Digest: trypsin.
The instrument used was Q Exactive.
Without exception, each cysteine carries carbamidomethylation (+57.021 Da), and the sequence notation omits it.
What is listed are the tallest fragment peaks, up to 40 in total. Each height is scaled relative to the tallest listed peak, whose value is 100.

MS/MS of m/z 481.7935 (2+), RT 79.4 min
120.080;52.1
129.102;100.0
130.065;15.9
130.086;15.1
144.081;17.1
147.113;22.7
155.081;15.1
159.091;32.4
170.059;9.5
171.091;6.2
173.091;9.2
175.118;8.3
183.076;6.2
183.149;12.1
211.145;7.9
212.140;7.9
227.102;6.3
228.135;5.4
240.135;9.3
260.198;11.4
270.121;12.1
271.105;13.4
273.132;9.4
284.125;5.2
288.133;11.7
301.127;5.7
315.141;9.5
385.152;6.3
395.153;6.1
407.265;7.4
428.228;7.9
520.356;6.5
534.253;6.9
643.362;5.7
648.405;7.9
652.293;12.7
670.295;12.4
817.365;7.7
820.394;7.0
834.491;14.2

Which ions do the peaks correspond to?
  120.08 imm(F)
  129.10 y1-H2O
  130.09 y1-NH3
  147.11 y1
  159.09 imm(W)
  260.20 y2
  407.27 y3
  428.23 internal WQL
  520.36 y4
  648.41 y5
  834.49 y6

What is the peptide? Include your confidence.
- KWQLFLK - 0.99

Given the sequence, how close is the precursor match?
A theoretical m/z of 481.7947 puts the error at -2.6 ppm.

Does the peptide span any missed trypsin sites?
Total missed: 1 (after K1).

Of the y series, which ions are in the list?
y1, y2, y3, y4, y5 and y6.